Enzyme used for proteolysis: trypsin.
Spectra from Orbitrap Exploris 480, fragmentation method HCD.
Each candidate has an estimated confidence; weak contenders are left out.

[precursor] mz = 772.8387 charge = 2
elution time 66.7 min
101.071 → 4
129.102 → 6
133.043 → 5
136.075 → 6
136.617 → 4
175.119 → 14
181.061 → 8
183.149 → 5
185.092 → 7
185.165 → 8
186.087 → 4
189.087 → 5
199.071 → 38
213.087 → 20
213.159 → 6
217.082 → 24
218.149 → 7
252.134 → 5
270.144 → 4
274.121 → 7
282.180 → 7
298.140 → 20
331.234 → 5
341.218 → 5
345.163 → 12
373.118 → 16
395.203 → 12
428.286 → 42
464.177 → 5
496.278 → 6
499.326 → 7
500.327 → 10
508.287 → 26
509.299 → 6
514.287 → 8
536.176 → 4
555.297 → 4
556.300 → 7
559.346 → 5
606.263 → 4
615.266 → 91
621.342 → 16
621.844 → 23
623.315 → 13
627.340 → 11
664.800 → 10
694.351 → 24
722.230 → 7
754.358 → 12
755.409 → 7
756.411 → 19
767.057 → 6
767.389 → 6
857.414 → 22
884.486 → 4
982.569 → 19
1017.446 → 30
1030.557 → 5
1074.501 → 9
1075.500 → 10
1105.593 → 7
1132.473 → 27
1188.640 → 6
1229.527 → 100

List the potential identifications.
ESVPDC(+57.02)YADLGYR
How sure: almost certain, 99%

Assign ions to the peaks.
y1+ at 175.119, y3+ at 395.203, y4+ at 508.287, y5+ at 623.315, y6+ at 694.351, y7+ at 857.414, y8+ at 1017.446, y9+ at 1132.473, y10+ at 1229.527, y10++ at 615.266, y11++ at 664.800, b2+ at 217.082, y10-H2O++ at 606.263, b2-H2O+ at 199.071, b3-H2O+ at 298.140, a2+ at 189.087, int PD-CO at 185.092, int PD at 213.087, int PDC(+57.02) at 373.118, imm C(cam) at 133.043, imm Y at 136.075

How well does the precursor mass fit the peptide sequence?
The calculated m/z is 772.8379, so the error is +1.0 ppm.

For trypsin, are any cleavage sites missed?
No site was missed.